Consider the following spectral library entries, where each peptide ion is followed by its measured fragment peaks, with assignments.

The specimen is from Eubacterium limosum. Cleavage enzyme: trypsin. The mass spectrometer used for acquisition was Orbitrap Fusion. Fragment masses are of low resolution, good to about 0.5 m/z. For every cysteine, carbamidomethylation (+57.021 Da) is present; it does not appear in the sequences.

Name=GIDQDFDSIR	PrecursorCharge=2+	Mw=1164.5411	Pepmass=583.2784
231.16  5
243.13  6
244.11  9
286.18  5 [b3]
303.18  5
330.12  4
374.20  10
375.21  14 [y3]
431.83  4
467.48  5
489.18  4
490.11  23
491.28  5
498.40  44 [y8²⁺]
500.39  11
502.01  29
529.23  10 [b5]
530.22  4 [b5+i]
533.57  11
548.14  4
556.57  5
557.53  6
561.26  4
562.28  5
565.12  11
565.93  15
568.26  5
571.66  5
574.14  26 [parent-H2O²⁺]
574.91  18
576.78  15
593.99  4
617.35  6
618.34  4
637.40  16 [y5]
638.33  8 [y5+i]
643.49  4
676.34  6 [b6]
686.71  5
687.43  9
700.48  6
707.99  4
714.37  4
722.67  6
732.43  6
733.43  4
736.59  6
750.08  11
751.07  6
752.27  100 [y6]
753.16  34 [y6+i]
754.01  5
765.51  6
774.67  5
791.35  7 [b7]
835.47  11
836.52  5
880.47  9 [y7]
881.48  4 [y7+i]
978.48  7 [y8-NH3]
979.44  4 [y8-NH3+i]
991.48  7 [b9]
995.50  31 [y8]
996.48  12 [y8+i]
Confidence in the match: 99%

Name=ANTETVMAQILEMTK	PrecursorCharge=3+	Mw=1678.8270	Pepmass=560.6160
248.27  7 [y2]
367.83  13 [y6²⁺]
379.24  15 [y3]
409.79  14 [b8²⁺]
416.20  8 [b4]
430.02  8
431.88  13 [y7²⁺]
447.52  8
464.98  14 [b9-H2O²⁺]
467.40  20 [y8²⁺]
473.86  8 [b9²⁺]
507.24  9
508.27  47 [y4]
509.29  12 [y4+i]
516.39  9
517.37  7
521.49  49 [b10-H2O²⁺]
522.34  13
524.42  7
525.66  9
530.24  62 [b10²⁺]
530.98  23
532.93  41 [y9²⁺]
533.94  11
540.48  8
542.66  9
545.49  6
548.93  71
550.04  10
551.86  68
554.62  37 [parent-H2O³⁺]
578.10  20
582.48  8 [y10²⁺]
586.79  23 [b11²⁺]
587.42  23
598.30  11 [b6-H2O]
599.32  6
616.31  27 [b6]
617.30  8 [b6+i]
621.37  87 [y5]
622.32  27 [y5+i]
623.37  17
633.59  11
642.51  9 [b12-H2O²⁺]
651.46  20 [b12²⁺]
708.06  7 [b13-H2O²⁺]
717.03  20 [b13²⁺]
718.12  8
734.42  27 [y6]
735.53  15 [y6+i]
745.05  8
747.59  25
748.42  16
749.47  7
753.52  7
758.47  28 [b14-H2O²⁺]
759.26  16
767.55  100 [b14²⁺]
768.58  29
862.43  8 [y7]
928.43  6 [b9-H2O]
946.53  17 [b9]
947.51  9 [b9+i]
1059.70  7 [b10]
Confidence in the match: 99%

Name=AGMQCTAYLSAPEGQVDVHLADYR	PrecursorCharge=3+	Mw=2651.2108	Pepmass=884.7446
338.19  52 [y2]
339.21  10
637.28  7 [y5]
664.63  50
702.36  10 [y19³⁺ or b7-H2O]
720.39  15 [b7]
750.20  100 [y13²⁺]
774.33  17 [y6]
785.56  56 [y14²⁺]
786.56  10
792.50  8 [y21-H2O³⁺]
798.75  15
829.17  90 [y15²⁺]
830.07  14
832.29  83
842.31  21 [y22³⁺]
843.50  8
848.63  27
849.32  18
850.17  25
851.06  8
857.77  13
858.66  86
860.08  8
865.40  10 [b8-H2O]
866.52  8
867.51  15
873.07  13
874.04  13
875.73  15
876.56  9
967.23  64 [y17²⁺]
967.99  18
969.09  9
988.62  8 [y8]
989.70  7
996.31  58 [b9]
997.37  28 [b9+i]
998.35  9
1002.78  33 [y18²⁺]
1003.50  16
1024.55  9
1053.27  52 [y19²⁺]
1053.97  11
1057.96  9
1058.72  9
1065.48  12 [b10-H2O or b20²⁺]
1066.46  7
1083.53  13 [b10]
1115.73  10
1124.68  11
1133.06  36 [y20²⁺]
1133.71  47
1134.60  8
1136.31  16
1149.84  8
1154.64  11 [b11]
1158.27  92 [b22²⁺]
1159.13  23
1161.62  16
1162.59  12
1189.51  8
1197.36  12 [y21²⁺]
1498.85  8 [y13]
Confidence in the match: 99%

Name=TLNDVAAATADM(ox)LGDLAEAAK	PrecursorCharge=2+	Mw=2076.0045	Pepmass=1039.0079
418.31  16 [y4]
561.36  19
625.30  29
626.28  36
717.52  16 [y7]
719.38  17
729.38  15
738.37  31 [b8-H2O]
739.38  47 [b8-NH3]
746.42  42
747.40  82
748.47  14
756.36  14 [b8]
774.45  43 [y8]
804.08  18
839.36  28 [b9-H2O]
840.10  41
868.48  21
888.88  19
889.58  57
906.54  22
907.45  100
908.48  23
910.50  17 [b10-H2O]
932.58  15
963.41  16
964.31  18
971.66  52
972.63  40
996.68  17
1016.14  14
1020.59  61
1021.65  15
1030.13  35 [parent-H2O²⁺]
1071.77  18
1134.65  24
1135.63  17
1149.58  57 [y11]
1150.59  22 [y11+i]
1220.62  42 [y12]
1221.57  24 [y12+i]
1249.67  23
1250.76  15
1303.71  19 [b13]
1321.70  88 [y13]
1322.71  31 [y13+i]
1336.70  45
1337.68  41
1338.64  15
1377.58  36
1378.78  40
1379.81  19
1392.76  59 [y14]
1393.73  24 [y14+i]
1417.37  51
1418.24  60
1463.72  40 [y15]
1464.81  19 [y15+i]
1534.78  37 [y16]
1535.77  21 [y16+i]
1659.74  24 [b17]
1777.79  15
1788.87  18 [b18]
1860.00  15 [b19]
Confidence in the match: 99%